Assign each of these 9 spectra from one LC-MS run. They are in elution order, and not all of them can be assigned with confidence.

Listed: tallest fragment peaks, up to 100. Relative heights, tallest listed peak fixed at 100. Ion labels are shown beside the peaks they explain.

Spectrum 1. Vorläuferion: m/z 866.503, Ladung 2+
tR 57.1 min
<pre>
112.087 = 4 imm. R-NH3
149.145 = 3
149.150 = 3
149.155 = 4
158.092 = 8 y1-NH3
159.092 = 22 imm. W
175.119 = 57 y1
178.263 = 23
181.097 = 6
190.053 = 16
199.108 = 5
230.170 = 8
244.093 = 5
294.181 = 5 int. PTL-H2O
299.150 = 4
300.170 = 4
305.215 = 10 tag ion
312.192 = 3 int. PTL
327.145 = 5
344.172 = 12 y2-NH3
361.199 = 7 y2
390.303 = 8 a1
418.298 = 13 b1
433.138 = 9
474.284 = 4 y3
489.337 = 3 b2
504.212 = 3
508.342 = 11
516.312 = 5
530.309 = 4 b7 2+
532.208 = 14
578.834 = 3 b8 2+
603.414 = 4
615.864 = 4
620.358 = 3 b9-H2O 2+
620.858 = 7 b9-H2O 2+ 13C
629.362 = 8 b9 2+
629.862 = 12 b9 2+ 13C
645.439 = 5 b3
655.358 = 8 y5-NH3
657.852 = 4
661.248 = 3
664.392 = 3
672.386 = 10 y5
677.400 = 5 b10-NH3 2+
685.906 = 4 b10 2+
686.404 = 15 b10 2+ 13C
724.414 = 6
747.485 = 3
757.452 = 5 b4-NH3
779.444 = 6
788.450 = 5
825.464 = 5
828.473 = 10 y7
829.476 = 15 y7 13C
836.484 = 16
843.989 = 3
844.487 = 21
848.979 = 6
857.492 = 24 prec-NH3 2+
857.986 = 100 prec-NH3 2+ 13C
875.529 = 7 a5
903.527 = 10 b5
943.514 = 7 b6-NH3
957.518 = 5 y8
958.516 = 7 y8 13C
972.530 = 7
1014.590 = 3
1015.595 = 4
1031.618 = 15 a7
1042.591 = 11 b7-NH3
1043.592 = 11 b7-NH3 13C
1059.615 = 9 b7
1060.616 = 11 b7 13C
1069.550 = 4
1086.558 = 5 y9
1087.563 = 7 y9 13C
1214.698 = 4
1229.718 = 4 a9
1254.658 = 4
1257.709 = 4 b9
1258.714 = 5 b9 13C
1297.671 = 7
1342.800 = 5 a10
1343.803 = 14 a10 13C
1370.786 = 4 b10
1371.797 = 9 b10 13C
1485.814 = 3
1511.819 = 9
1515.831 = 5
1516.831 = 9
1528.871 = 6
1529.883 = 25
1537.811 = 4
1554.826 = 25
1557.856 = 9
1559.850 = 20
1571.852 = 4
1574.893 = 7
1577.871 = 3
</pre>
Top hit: (tmtpro)-IAREEGVPTLWR as its M+1 isotope (firm, 99%)
PTMs: a TMTpro tag on the N-terminus
Elemental formula: C72[13C]7H128N20[15N]2O21
Intensity explained: 59%
Bonds covered: 10 of 11
Organism: Mus musculus
Measured neutral mass: 1730.991 Da (M+1 peak)

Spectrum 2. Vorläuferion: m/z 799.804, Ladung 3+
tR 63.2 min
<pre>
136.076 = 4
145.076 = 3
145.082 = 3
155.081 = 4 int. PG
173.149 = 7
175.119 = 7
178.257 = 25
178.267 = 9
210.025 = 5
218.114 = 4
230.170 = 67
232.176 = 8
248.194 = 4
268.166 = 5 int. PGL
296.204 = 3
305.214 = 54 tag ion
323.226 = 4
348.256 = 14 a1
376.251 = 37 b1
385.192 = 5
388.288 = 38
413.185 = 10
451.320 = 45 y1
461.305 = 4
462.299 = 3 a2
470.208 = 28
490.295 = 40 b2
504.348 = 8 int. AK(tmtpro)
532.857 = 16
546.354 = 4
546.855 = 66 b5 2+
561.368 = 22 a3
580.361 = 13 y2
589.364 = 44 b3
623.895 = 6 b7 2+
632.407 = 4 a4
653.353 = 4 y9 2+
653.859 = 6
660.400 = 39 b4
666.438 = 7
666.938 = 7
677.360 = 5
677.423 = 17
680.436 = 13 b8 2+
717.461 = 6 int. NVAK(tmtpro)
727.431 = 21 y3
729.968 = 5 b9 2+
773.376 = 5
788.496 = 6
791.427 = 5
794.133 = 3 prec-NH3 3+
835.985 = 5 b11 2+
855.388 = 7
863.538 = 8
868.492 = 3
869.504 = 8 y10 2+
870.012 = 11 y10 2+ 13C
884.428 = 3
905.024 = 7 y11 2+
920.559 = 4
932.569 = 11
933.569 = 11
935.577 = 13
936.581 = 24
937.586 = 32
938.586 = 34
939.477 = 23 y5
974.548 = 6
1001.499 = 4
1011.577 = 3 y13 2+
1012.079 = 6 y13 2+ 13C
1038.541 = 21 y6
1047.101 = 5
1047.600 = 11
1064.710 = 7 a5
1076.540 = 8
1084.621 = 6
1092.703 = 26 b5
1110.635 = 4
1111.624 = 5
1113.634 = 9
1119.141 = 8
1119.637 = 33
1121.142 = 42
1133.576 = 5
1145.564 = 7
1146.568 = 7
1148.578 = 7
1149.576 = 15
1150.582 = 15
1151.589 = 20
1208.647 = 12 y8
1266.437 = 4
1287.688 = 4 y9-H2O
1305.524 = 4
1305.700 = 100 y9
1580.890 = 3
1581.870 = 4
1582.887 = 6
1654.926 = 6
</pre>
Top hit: (tmtpro)-ANVAK(tmtpro)PGLVD(-h2o)DFEK(tmtpro) (tentative, 45%); alternatively (tmtpro)-ANVAK(tmtpro)PGLVDD(-h2o)FEK(tmtpro) (tentative, 45%)
The doubt is over which residue is modified.
Organism: Mus musculus
Measured neutral mass: 2396.390 Da

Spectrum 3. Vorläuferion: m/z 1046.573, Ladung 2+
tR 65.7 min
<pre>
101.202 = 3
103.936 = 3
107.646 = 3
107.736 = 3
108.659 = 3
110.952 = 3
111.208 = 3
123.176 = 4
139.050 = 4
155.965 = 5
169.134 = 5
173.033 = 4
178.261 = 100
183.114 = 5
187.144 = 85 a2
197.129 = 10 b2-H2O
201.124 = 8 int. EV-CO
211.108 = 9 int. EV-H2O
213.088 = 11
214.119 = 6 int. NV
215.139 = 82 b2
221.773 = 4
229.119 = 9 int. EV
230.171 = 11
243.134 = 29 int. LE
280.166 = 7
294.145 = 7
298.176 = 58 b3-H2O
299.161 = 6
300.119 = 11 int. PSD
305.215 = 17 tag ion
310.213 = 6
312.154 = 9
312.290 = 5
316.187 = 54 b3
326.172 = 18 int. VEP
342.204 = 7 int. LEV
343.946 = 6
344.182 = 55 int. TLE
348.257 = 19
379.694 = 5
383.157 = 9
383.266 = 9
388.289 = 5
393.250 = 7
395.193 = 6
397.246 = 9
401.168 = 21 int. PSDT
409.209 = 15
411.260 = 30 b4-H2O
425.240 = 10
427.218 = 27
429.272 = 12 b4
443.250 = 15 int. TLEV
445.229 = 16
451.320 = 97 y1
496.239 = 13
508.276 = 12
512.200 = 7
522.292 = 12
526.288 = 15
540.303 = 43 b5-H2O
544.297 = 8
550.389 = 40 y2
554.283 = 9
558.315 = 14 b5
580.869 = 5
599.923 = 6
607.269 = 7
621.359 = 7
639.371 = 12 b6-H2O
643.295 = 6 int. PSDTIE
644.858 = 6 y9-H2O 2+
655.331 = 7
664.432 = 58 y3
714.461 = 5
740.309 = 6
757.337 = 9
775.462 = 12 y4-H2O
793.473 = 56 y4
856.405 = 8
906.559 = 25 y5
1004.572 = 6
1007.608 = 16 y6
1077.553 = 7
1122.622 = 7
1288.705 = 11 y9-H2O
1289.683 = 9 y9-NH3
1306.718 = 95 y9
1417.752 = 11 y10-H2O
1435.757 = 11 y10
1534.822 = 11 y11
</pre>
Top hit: TITLEVEPSDTIENVK(tmtpro) (firm, 99%)
PTMs: a TMTpro tag on K16
Elemental formula: C85[13C]7H155N19[15N]2O33
Intensity explained: 67%
Bonds covered: 12 of 15
Measured neutral mass: 2091.131 Da

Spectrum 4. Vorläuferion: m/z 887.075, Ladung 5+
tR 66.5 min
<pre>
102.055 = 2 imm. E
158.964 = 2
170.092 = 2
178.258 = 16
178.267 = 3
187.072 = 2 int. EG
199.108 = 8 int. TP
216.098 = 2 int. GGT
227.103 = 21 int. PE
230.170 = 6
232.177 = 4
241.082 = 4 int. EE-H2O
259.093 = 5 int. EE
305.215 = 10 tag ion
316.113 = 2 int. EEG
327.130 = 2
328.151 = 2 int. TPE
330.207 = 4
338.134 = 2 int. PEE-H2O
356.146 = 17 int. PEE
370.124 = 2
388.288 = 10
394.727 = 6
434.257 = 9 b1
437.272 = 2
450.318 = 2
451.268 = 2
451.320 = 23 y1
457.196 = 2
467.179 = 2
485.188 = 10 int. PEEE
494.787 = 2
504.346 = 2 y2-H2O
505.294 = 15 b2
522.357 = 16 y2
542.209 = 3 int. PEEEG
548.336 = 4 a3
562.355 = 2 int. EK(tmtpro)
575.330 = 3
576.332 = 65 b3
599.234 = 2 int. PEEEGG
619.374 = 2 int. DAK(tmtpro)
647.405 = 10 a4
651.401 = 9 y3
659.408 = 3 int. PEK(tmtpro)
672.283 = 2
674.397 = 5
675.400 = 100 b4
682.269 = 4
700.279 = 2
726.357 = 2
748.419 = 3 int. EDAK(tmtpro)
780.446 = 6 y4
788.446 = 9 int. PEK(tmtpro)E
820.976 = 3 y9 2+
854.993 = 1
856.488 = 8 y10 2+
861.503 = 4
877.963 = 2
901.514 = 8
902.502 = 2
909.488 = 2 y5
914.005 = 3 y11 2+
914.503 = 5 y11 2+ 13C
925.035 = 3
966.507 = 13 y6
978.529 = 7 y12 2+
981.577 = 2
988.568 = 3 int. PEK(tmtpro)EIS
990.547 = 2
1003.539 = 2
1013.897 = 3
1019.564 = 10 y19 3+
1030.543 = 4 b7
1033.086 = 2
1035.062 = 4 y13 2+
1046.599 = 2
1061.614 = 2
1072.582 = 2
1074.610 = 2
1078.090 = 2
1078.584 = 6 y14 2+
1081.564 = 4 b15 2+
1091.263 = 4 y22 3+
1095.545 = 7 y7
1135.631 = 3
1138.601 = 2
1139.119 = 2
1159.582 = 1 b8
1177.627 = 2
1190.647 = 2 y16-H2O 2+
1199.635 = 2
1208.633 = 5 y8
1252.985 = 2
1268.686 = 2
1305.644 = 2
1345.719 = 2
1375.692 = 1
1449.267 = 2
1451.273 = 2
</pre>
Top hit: (tmtpro)-EAAVPEEEGGTPEK(tmtpro)EISIEDAK(tmtpro)LEGEEEAK(tmtpro) as its M+1 isotope (firm, 99%)
PTMs: a TMTpro tag on the N-terminus, a TMTpro tag on K14, a TMTpro tag on K22 and a TMTpro tag on K30
Elemental formula: C167[13C]28H317N37[15N]8O69
Intensity explained: 76%
Bonds covered: 22 of 29
Organism: Mus musculus
Measured neutral mass: 4430.339 Da (M+1 peak)

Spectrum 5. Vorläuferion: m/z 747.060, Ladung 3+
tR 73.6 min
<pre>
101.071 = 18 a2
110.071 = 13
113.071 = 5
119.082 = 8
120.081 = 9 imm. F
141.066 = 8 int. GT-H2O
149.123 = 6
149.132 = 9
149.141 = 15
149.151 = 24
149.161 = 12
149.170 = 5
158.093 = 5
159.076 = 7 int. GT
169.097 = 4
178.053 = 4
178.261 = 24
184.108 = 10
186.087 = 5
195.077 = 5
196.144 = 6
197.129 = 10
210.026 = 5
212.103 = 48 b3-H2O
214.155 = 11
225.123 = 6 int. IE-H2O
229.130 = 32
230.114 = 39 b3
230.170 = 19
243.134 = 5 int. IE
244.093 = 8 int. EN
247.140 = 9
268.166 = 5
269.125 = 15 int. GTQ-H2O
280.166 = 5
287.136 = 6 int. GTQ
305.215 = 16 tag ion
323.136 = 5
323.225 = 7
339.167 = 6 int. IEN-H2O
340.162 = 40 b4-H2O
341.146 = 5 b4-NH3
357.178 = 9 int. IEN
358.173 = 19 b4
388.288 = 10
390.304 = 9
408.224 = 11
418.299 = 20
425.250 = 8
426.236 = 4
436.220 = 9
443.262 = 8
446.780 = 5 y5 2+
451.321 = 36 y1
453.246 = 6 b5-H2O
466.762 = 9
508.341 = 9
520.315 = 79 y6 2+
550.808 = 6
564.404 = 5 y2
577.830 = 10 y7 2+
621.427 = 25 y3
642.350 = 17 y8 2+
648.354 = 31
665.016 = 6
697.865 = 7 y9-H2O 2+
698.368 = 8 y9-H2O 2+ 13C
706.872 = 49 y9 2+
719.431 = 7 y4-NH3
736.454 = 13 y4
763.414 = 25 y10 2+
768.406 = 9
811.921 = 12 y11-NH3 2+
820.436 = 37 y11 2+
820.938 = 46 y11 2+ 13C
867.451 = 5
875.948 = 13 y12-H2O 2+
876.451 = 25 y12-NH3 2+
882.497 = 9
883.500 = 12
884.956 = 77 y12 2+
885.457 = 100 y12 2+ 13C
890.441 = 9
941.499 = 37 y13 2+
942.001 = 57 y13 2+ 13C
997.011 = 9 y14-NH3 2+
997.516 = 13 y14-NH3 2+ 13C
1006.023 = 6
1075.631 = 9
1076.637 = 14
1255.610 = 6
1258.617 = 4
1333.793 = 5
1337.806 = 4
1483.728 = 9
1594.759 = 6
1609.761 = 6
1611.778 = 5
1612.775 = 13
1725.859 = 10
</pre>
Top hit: AGTQIENIEEDFRDGLK(tmtpro) (firm, 99%)
PTMs: a TMTpro tag on K17
Elemental formula: C90[13C]7H156N24[15N]2O34
Intensity explained: 64%
Bonds covered: 14 of 16
Organism: Mus musculus
Measured neutral mass: 2238.158 Da

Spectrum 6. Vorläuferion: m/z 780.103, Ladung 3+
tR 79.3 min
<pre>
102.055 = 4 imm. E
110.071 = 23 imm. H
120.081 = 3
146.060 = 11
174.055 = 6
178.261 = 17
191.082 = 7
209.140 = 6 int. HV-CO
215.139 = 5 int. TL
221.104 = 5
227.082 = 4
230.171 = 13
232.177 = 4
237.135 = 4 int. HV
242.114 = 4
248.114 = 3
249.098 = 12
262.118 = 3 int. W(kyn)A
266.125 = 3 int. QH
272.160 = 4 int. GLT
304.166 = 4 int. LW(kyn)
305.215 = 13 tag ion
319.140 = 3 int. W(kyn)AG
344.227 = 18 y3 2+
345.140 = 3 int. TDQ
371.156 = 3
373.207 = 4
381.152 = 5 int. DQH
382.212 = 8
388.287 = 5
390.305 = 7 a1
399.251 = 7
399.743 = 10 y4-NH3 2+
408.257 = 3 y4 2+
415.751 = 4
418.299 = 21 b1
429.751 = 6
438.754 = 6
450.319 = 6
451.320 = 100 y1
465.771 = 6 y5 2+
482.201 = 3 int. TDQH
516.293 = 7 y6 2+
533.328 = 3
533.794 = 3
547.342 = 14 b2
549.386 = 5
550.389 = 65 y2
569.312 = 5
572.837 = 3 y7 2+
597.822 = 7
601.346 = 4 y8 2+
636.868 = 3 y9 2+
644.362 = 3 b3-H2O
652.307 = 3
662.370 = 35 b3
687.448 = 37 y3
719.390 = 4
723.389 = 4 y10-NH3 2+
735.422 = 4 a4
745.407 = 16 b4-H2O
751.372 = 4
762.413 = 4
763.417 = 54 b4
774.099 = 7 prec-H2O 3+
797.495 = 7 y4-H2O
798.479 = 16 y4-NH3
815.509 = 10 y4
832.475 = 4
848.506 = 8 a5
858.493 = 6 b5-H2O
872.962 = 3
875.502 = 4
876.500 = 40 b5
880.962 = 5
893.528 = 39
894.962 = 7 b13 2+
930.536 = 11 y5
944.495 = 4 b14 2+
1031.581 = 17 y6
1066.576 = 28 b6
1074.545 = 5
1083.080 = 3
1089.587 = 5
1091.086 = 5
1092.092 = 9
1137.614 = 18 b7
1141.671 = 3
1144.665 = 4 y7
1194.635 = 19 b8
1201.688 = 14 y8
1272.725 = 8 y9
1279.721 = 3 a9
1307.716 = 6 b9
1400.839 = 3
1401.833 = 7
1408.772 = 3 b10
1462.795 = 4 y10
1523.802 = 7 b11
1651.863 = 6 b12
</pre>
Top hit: (tmtpro)-LEDTLW(kyn)AGLTDQHVK(tmtpro) (good, 90%)
PTMs: a TMTpro tag on the N-terminus, oxidation to kynurenine on W6 and a TMTpro tag on K15
Elemental formula: C92[13C]14H170N22[15N]4O32
Intensity explained: 73%
Bonds covered: 14 of 14
Organism: Mus musculus
Measured neutral mass: 2337.287 Da

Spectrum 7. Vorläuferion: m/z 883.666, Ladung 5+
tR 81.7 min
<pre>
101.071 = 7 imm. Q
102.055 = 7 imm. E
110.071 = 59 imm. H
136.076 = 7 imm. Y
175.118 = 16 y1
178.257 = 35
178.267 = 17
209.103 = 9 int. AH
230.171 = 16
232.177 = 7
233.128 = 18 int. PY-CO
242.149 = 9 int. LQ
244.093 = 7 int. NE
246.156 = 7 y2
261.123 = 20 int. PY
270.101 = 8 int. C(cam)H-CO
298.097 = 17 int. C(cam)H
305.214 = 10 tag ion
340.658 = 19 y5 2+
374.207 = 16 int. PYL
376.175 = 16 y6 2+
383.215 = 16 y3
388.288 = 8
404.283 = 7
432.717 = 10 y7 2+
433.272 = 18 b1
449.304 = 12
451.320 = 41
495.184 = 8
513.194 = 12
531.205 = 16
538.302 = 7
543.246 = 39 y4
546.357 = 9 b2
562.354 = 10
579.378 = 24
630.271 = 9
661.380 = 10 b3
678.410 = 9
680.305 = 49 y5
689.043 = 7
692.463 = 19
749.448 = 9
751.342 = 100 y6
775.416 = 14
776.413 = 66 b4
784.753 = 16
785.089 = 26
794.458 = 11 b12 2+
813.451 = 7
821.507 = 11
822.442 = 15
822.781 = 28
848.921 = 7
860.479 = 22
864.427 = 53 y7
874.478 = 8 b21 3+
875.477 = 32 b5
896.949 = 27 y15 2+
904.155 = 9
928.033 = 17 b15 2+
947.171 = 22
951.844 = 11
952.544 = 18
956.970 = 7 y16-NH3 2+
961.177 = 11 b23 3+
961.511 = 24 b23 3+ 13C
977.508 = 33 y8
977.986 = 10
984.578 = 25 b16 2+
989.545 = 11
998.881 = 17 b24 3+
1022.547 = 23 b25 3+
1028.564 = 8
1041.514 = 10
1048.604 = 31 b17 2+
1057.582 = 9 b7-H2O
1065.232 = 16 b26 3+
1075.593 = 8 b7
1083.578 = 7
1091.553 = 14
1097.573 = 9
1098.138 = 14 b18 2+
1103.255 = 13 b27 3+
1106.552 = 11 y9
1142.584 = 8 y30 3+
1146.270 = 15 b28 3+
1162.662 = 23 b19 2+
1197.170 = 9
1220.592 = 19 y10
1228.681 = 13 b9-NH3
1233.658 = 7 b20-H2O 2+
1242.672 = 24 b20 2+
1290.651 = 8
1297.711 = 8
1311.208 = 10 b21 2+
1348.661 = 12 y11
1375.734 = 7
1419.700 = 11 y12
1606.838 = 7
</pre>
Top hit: (tmtpro)-QIDDVLSVASVRPAVLQVEC(cam)HPYLAQNELIAHC(cam)HAR as its M+1 isotope (firm, 99%)
PTMs: a TMTpro tag on the N-terminus, carbamidomethylation on C20 and carbamidomethylation on C33
Elemental formula: C186[13C]7H311N55[15N]2O57S2
Intensity explained: 65%
Bonds covered: 28 of 35
Organism: Mus musculus
Measured neutral mass: 4413.294 Da (M+1 peak)

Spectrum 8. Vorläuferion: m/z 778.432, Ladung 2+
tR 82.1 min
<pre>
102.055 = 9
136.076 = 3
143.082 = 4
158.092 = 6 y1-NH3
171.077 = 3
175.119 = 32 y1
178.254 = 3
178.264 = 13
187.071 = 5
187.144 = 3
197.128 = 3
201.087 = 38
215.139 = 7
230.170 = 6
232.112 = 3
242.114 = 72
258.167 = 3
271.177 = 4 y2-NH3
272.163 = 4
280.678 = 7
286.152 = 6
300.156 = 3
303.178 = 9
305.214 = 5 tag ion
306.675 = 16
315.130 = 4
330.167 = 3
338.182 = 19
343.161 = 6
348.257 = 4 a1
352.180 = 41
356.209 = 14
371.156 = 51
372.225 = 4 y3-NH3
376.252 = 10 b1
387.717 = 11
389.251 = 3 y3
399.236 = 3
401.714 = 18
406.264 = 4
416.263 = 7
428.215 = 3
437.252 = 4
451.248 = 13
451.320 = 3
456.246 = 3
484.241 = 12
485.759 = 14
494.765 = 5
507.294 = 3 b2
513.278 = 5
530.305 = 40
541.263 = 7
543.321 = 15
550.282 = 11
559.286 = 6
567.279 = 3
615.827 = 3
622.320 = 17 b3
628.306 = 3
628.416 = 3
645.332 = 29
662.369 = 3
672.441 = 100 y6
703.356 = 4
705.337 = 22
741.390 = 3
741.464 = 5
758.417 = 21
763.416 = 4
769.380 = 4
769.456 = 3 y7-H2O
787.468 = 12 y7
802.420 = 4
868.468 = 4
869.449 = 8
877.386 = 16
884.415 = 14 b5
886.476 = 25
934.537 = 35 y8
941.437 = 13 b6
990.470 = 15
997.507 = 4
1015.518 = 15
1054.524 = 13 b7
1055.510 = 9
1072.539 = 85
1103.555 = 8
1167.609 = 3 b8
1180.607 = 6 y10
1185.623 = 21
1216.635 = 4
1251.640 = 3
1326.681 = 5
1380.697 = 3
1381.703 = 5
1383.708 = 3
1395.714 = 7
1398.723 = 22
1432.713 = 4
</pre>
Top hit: (tmtpro)-AMDFN(deam)GILTIR (firm, 99%)
PTMs: a TMTpro tag on the N-terminus and deamidation on N5
Elemental formula: C63[13C]7H115N15[15N]2O20S
Intensity explained: 24%
Bonds covered: 9 of 10
Organism: Mus musculus
Measured neutral mass: 1554.849 Da

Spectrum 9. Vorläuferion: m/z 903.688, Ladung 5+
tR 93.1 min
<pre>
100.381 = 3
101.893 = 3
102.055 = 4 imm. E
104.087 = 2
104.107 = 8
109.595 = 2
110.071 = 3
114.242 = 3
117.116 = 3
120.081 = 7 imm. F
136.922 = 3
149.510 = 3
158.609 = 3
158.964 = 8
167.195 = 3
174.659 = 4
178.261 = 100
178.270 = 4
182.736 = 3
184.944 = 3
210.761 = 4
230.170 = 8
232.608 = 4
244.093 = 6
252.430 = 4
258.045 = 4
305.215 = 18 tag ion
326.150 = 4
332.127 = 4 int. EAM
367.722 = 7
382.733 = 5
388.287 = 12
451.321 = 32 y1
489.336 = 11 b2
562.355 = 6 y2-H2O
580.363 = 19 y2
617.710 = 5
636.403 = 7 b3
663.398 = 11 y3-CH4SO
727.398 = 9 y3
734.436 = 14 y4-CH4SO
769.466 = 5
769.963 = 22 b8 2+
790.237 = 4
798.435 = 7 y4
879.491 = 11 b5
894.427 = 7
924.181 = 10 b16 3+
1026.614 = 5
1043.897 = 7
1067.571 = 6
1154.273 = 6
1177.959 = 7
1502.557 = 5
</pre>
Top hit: (tmtpro)-ALFQDVQK(tmtpro)PSQDEWGK(tmtpro)TQEAMEAALAM(ox)EK(tmtpro) as its M+2 isotope (good, 85%)
PTMs: a TMTpro tag on the N-terminus, a TMTpro tag on K8, a TMTpro tag on K16, oxidation on M27 and a TMTpro tag on K29
Elemental formula: C174[13C]28H323N41[15N]8O61S2
Intensity explained: 41%
Bonds covered: 9 of 28
Measured neutral mass: 4513.404 Da (M+2 peak)

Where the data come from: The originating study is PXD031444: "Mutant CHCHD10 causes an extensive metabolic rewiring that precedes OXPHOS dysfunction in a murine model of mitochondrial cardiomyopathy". The sample comes from Mus musculus. Sample details: material: heart. Digestion: trypsin. Instrument used: Orbitrap Fusion Lumos. Fragmentation used: HCD.